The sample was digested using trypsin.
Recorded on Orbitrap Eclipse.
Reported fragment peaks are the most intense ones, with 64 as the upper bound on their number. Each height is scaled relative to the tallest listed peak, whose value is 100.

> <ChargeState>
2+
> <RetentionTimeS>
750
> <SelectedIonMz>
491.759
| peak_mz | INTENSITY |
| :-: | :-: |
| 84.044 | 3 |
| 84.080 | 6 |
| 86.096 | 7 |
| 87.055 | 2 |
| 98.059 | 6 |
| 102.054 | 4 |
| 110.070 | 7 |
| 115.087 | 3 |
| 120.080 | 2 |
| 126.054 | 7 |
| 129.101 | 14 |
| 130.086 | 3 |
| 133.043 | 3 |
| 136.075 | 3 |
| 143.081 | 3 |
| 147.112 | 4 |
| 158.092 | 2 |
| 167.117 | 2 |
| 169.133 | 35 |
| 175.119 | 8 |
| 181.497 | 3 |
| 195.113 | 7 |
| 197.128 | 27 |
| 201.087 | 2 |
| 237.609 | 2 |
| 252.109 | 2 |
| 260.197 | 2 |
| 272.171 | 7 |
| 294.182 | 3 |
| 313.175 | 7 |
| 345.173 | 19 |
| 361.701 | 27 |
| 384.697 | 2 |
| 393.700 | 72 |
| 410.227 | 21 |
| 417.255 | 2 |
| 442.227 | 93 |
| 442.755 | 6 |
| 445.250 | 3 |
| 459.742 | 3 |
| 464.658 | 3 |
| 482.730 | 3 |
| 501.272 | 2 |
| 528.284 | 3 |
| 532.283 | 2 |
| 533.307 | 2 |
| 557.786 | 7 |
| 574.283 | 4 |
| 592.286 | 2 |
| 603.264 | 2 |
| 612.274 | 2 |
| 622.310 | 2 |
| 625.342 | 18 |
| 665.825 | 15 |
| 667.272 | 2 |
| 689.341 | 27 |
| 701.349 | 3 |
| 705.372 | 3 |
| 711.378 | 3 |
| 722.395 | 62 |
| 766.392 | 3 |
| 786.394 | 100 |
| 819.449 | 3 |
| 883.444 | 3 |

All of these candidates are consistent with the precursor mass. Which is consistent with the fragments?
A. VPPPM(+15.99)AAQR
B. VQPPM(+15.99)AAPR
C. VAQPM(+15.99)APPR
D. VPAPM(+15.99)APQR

Chosen: A (VPPPM(+15.99)AAQR).

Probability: 99%
Peak identities:
* 84.044 = imm(Q-NH3)
* 115.087 = internal AA-CO
* 143.081 = internal AA
* 158.092 = y1-NH3
* 167.117 = internal PP-CO
* 169.133 = a2
* 175.119 = y1
* 195.113 = internal PP
* 197.128 = b2
* 294.182 = b3
* 313.175 = y6-CH4SO++
* 345.173 = y6++
* 361.701 = y7-CH4SO++
* 393.700 = y7++
* 410.227 = y8-CH4SO++
* 442.227 = y8++
* 445.250 = y4
* 592.286 = y5
* 625.342 = y6-CH4SO
* 689.341 = y6
* 722.395 = y7-CH4SO
* 786.394 = y7
* 819.449 = y8-CH4SO
* 883.444 = y8